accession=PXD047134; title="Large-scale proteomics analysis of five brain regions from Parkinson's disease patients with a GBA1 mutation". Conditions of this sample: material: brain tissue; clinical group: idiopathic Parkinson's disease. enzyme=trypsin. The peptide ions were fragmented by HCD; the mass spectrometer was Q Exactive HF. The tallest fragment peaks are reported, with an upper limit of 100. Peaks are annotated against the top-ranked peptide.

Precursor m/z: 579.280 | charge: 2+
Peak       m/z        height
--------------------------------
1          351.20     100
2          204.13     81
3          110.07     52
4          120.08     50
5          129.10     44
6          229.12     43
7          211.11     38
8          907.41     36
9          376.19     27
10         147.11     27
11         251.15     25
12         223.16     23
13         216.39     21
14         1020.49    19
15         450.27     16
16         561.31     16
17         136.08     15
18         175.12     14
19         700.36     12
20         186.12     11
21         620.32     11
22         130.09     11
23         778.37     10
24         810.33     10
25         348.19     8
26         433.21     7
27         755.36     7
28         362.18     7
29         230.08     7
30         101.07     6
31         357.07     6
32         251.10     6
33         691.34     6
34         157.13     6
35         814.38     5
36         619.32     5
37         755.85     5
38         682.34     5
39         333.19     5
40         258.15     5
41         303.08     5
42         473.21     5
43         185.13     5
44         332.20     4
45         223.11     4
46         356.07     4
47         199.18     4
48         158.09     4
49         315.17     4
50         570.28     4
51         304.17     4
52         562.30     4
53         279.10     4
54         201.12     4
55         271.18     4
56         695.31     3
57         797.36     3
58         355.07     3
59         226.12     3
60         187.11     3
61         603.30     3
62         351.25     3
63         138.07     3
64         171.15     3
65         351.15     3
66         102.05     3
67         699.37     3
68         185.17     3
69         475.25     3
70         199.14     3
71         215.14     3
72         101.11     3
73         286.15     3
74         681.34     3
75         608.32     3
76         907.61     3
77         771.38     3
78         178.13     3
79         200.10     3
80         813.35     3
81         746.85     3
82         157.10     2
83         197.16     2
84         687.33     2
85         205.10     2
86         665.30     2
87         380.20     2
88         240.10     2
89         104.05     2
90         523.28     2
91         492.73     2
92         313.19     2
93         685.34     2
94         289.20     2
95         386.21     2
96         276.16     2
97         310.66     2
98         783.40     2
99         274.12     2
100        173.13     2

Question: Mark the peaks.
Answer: y1 at 175.12; y2 at 304.17; y3 at 433.21; y8 at 907.41; y9 at 1020.49; b2 at 251.15; y1-NH3 at 158.09; y2-H2O at 286.15; b6-H2O at 620.32; b6-H2O^2 at 310.66; a2 at 223.16; precursor-H2O^2 at 570.28; imm(E) at 102.05; imm(H) at 110.07

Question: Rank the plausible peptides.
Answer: HITNATSEER, probability 0.95

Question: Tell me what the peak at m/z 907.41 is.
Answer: m/z 907.41 represents y8, namely the last 8 residues (TNATSEER), charge 1+.

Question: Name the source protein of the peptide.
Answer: DNA excision repair protein ERCC-6-like 2 (ERCC6L2, Q5T890), residues 1246 to 1255.

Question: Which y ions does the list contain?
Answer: y1, y2, y3, y8 and y9.